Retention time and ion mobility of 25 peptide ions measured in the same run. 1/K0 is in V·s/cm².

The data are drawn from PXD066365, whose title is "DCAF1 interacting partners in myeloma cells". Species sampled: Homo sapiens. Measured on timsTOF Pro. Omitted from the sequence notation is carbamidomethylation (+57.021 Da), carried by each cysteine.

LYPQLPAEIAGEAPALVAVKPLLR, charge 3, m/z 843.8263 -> 1/K0 1.102, RT 106.5 min
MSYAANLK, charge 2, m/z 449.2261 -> 1/K0 0.791, RT 41.9 min
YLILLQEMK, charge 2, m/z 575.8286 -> 1/K0 0.900, RT 90.9 min
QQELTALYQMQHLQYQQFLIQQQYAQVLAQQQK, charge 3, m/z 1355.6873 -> 1/K0 1.198, RT 105.5 min
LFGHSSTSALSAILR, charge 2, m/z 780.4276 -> 1/K0 1.044, RT 82.9 min
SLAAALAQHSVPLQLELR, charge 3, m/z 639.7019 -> 1/K0 0.927, RT 93.5 min
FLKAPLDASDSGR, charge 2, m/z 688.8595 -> 1/K0 0.979, RT 51.4 min
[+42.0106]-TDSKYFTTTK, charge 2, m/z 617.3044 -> 1/K0 0.936, RT 48.5 min
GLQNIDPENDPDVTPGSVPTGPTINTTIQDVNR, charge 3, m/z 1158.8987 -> 1/K0 1.062, RT 92.6 min
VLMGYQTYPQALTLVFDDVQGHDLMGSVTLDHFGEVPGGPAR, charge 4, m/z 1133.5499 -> 1/K0 1.211, RT 112.6 min
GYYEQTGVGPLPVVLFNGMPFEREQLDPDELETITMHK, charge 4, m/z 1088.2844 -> 1/K0 1.002, RT 110.9 min
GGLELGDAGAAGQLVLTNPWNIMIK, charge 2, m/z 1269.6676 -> 1/K0 1.309, RT 112.0 min
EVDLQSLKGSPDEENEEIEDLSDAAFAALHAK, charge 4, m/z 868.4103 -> 1/K0 1.040, RT 106.3 min
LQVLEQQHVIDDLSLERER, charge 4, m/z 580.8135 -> 1/K0 0.867, RT 80.7 min
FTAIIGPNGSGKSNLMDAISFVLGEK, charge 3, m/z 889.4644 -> 1/K0 0.982, RT 111.2 min
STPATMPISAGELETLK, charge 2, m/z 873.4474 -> 1/K0 1.090, RT 87.5 min
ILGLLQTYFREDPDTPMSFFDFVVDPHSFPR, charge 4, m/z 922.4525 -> 1/K0 1.076, RT 116.8 min
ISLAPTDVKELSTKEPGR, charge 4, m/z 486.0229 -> 1/K0 0.783, RT 63.2 min
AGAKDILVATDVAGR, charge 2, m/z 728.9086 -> 1/K0 0.990, RT 60.7 min
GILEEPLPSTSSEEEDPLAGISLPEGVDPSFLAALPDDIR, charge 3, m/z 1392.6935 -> 1/K0 1.205, RT 116.7 min
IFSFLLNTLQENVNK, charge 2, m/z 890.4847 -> 1/K0 1.105, RT 105.1 min
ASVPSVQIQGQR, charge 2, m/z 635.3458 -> 1/K0 0.896, RT 50.0 min
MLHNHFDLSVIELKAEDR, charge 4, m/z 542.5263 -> 1/K0 0.845, RT 77.0 min
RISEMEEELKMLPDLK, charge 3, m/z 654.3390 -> 1/K0 0.919, RT 88.0 min
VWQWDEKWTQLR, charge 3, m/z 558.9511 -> 1/K0 0.817, RT 88.0 min